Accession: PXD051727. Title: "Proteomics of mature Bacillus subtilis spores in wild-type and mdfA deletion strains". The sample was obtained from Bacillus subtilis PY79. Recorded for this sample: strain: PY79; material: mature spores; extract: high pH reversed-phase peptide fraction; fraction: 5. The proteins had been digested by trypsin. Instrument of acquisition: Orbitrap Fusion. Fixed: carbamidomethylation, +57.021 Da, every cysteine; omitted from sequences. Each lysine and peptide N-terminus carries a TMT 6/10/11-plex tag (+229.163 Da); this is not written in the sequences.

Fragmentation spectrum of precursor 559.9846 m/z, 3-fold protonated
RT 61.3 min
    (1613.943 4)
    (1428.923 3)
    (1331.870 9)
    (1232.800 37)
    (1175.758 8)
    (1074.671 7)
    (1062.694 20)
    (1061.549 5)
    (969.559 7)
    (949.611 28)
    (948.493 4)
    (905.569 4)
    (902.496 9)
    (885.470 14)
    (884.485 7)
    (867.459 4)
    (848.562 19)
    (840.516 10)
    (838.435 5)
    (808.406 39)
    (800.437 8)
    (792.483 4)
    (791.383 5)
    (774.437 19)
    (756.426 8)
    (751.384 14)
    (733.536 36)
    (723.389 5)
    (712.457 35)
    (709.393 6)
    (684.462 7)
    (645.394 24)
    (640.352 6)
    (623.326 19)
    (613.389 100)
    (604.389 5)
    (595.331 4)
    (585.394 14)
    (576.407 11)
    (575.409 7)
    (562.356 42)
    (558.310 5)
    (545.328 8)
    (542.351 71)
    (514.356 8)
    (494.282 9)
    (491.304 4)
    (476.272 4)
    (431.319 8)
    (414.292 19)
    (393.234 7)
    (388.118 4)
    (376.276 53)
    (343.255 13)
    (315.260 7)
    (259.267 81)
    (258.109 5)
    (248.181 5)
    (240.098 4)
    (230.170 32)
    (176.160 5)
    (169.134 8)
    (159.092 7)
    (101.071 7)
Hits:
- IAQAVQEM[Oxidation]WK	0.75
- LAQAVQEM[Oxidation]WK	0.25
The sequence fits with Ile and with Leu.
Neutral mass: 1676.932 Da
Peak identities for the leading candidate:
immonium Q: 101.071
immonium W: 159.092
cleaved tag: 230.170
a1: 315.260
b1: 343.255
y1: 376.276
b2: 414.292
a3: 514.356
b3: 542.351
y2-NH3: 545.328
y2: 562.356
a4: 585.394
b4: 613.389
y3-CH4SO: 645.394
a5: 684.462
y3: 709.393
b5: 712.457
y4-CH4SO: 774.437
y4: 838.435
b6: 840.516
y5-CH4SO: 902.496
b7: 969.559